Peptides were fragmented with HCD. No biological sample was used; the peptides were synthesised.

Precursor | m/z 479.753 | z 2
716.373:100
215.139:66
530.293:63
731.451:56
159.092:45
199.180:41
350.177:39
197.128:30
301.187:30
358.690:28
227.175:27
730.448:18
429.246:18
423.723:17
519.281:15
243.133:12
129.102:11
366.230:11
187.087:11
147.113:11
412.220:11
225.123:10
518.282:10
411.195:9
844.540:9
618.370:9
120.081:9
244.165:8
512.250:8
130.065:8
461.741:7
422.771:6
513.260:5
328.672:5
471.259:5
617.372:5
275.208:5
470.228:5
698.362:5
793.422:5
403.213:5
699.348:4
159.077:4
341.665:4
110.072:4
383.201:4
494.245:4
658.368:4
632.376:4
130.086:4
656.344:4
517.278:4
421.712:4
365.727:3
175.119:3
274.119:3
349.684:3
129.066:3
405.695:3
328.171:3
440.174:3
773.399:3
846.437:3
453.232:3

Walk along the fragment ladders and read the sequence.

Precursor (2+) at m/z 479.753: neutral mass 957.491 Da.

y series from the C-terminal end, starting value H2O + H+ (19.018):
y1 147.113: +128.095 = K
y2 244.165: +97.052 = P
y3 301.187: +57.022 = G
y4 429.246: +128.059 = Q
y5 530.293: +101.047 = T
y6 716.373: +186.080 = W
Spacing between the final y ion and MH+: 242.13 = tentatively E + L/I, or K + N, order unknown

Combined: [242.13]WTQGPK. These steps give only the mass of each gap.

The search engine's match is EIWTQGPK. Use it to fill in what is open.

- EI: calculated 242.127, observed 242.13
Calculated mass 957.492 Da; observed 957.491 Da.

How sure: almost certain, 99%
Assigned peaks: y1 = 147.113 | y2 = 244.165 | y3 = 301.187 | y4 = 429.246 | y5 = 530.293 | y6 = 716.373 | y6++ = 358.690 | b2 = 243.133 | y1-H2O = 129.102 | y1-NH3 = 130.086 | y4-NH3 = 412.220 | y6-H2O = 698.362 | y6-NH3 = 699.348 | y6-H2O++ = 349.684 | y6-NH3++ = 350.177 | b2-H2O = 225.123 | b4-H2O = 512.250 | a2 = 215.139 | immonium W = 159.092